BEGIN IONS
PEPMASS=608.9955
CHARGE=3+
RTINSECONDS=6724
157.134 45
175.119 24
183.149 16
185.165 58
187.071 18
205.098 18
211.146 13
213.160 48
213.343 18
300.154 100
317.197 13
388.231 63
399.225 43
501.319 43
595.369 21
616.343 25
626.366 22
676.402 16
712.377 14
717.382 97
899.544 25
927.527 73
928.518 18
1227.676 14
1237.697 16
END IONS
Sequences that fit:
1. ADLVLVDGDPLTDIAAAR (near certain, 99%)
Mods: none; Backbone bonds with an ion: 10 of 17; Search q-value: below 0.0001; Source protein: Amidohydrolase (DC432_14890, A0A2T7VZK8); Residues: 359-376; Measured neutral mass: 1823.965 Da
Assigned peaks:
m/z 175.12: y1
m/z 317.20: y3
m/z 388.23: y4
m/z 501.32: y5
m/z 616.34: y6
m/z 717.38: y7
m/z 927.53: y9
m/z 187.07: b2
m/z 300.15: b3
m/z 399.23: b4
m/z 183.15: int. PL-28
m/z 185.17: int. LV-28
m/z 211.15: int. PL
m/z 213.16: int. LV

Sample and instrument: Sampled organism(s): Microbacterium sp. Experimental condition: strain: Viu2A. For digestion, trypsin was used. Measured on Q Exactive HF.